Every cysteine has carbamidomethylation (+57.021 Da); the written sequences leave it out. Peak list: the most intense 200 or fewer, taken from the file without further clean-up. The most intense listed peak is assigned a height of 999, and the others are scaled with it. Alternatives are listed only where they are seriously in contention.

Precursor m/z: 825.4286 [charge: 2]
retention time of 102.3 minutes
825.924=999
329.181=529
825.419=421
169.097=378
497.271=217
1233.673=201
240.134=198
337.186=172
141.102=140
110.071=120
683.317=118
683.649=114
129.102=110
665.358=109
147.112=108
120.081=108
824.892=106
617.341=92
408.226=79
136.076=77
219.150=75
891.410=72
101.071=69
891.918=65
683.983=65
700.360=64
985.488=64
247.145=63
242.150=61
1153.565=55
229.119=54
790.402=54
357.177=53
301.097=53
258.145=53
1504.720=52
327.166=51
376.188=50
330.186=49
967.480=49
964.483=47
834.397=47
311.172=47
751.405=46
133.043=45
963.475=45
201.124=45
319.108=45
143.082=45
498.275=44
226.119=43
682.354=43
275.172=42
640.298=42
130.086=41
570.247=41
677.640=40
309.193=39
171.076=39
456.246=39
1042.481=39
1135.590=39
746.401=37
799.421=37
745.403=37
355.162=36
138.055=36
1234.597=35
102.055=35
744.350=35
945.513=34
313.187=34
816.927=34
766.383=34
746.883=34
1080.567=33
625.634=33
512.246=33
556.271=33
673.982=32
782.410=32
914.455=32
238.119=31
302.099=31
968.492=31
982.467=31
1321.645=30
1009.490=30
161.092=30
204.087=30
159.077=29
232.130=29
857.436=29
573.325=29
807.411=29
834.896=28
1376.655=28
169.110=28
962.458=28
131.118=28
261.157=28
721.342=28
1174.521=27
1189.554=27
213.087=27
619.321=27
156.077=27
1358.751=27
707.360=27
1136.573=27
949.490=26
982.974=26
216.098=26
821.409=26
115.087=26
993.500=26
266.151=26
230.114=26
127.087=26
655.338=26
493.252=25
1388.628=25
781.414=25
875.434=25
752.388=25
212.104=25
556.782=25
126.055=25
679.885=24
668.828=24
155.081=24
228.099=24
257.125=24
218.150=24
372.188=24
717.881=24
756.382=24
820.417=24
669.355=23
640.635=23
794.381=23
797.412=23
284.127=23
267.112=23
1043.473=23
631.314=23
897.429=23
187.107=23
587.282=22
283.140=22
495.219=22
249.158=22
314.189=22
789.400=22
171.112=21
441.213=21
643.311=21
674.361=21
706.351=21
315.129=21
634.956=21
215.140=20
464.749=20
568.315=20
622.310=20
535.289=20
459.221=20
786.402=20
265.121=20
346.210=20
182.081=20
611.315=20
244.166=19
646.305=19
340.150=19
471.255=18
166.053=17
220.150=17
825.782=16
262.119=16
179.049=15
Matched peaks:
ion	m/z
y2	161.092
y3	232.130
y4	329.181
y6	497.271
y7	568.315
y8	665.358
b2	230.114
b4	372.188
b5	459.221
b7	587.282
b8	700.360
b9	799.421
b10	914.455
b11	985.488
b13	1153.565
y2-H2O	143.082
y4-H2O	311.172
b2-H2O	212.104
b2-NH3	213.087
b3-H2O	283.140
b3-NH3	284.127
b4-NH3	355.162
b5-H2O	441.213
b6-H2O	512.246
b7-NH3	570.247
b8-H2O	682.354
b9-H2O	781.414
b9-NH3	782.410
b10-NH3	897.429
b11-H2O	967.480
b13-H2O	1135.590
b13-NH3	1136.573
a1	101.071
precursor-NH3²⁺	816.927
internal-SAG	216.098
internal-APA	240.134
internal-AGL	242.150
internal-PAP	266.151
internal-APAP	337.186
y4 iso1	330.186
y6 iso1	498.275
b11-H2O iso1	968.492
Plausible peptides:
1. QTAASAGLVDAPAPAPAAA: 90%
Molecular formula: C71H116N20O25 | Calculated monoisotopic mass: 1648.8420 Da | Precursor mass error: +0.4 ppm | Intensity explained: 27% | Species: Homo sapiens | Observed mass: 1648.843 Da | Order not fixed by the main ion series: Q1-T2, A6-G7, P14-A15

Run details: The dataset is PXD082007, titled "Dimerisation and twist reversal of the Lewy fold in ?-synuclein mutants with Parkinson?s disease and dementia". Derived from Homo sapiens. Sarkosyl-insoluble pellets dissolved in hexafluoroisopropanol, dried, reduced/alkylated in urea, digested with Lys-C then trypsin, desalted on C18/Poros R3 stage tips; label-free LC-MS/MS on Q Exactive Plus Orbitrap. Recorded for this sample: material: brain; extract: sarkosyl-insoluble fraction; method: label-free LC-MS/MS, Q Exactive Plus. Protease used: trypsin. The peptide ions were fragmented by HCD.